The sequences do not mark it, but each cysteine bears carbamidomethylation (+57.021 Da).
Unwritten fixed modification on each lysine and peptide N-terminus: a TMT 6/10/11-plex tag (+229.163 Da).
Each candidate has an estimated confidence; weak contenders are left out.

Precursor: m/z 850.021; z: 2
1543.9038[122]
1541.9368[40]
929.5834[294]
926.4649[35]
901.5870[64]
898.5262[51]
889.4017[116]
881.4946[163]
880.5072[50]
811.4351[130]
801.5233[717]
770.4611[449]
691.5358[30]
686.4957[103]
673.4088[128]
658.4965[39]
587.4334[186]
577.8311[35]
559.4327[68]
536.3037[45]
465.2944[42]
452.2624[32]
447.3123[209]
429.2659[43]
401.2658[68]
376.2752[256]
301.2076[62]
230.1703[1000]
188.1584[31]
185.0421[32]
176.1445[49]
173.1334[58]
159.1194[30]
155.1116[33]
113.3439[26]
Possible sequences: {"KVDQPPEAK": "99%"}
Elemental formula: C68[13C]12H134N15[15N]3O21
Calculated monoisotopic mass: 1698.0285 Da
Share of listed intensity explained: 79%
Cleavages seen: 7 of 8
Protein's organism: Homo sapiens
Peak labels: [(230.1703, "tag ion"), (376.2752, "y1"), (447.3123, "y2"), (465.2944, "b4(2+)"), (559.4327, "a1"), (587.4334, "b1"), (658.4965, "a2"), (673.4088, "y4"), (686.4957, "b2"), (770.4611, "y5"), (801.5233, "b3"), (880.5072, "y6-H2O"), (881.4946, "y6-NH3"), (898.5262, "y6"), (901.5870, "a4"), (929.5834, "b4")]

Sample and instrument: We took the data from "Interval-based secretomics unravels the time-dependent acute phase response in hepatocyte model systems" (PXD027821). Sample: Homo sapiens. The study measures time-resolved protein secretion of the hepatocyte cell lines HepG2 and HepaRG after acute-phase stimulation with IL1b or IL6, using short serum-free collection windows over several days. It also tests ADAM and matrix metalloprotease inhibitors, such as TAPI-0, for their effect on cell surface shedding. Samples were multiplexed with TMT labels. Secretomes dried, processed by SP3, digested with trypsin/LysC, TMT-labelled, pooled, high-pH reversed-phase fractionated into 8 fractions; nanoLC C18 50 cm, DDA on Q Exactive Plus or Orbitrap Fusion Lumos. The sample: material: secretome (cell culture supernatant). The digesting enzyme was trypsin.